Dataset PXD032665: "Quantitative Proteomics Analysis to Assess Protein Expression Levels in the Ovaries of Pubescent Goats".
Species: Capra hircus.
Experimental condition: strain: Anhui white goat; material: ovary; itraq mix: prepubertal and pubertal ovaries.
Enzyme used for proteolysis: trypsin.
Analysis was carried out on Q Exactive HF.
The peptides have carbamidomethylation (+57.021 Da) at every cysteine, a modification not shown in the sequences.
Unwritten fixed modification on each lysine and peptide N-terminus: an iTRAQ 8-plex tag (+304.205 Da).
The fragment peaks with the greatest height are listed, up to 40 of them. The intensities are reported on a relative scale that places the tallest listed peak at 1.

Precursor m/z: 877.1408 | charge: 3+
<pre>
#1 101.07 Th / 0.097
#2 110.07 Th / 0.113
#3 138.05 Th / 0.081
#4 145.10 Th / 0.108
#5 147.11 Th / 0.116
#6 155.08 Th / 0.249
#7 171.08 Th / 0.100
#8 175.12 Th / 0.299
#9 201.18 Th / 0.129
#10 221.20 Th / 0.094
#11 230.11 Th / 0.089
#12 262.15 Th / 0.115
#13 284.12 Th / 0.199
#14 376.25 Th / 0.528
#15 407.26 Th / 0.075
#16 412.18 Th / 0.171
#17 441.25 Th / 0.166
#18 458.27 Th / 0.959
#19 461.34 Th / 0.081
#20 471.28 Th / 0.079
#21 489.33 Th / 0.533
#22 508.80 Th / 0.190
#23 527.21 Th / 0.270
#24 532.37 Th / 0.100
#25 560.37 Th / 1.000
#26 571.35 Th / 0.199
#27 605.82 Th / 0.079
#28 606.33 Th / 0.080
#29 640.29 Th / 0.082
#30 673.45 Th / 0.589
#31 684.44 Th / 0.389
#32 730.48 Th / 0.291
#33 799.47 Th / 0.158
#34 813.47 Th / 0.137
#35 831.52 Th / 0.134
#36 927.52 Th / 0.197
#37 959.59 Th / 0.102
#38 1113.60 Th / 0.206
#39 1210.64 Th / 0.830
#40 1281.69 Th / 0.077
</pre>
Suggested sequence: ALAIGTQGGSSTAPGEQDLLPVSR
Est. probability: 99%
Calculated mass: 2628.4026 Da
Mass error: -0.8 ppm
Explained intensity: 87%
Bonds covered: 17 of 23
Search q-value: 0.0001
Measured neutral mass: 2628.401 Da
Residues the ladder does not order: G8-T12, G15-E16, P21-V22
Peak identities:
175.12	y1
262.15	y2
458.27	y4
571.35	y5
684.44	y6
799.47	y7
927.52	y8
1113.60	y10
1210.64	y11
605.82	y11^2+
1281.69	y12
376.25	b1
489.33	b2
560.37	b3
673.45	b4
730.48	b5
831.52	b6
959.59	b7
441.25	y4-NH3
461.34	a2
532.37	a3
155.08	int(PG)
230.11	int(TQ)
284.12	int(PGE)
412.18	int(PGEQ)
527.21	int(PGEQD)
640.29	int(PGEQDL)
101.07	imm(Q)
606.33	y11^2+ M+1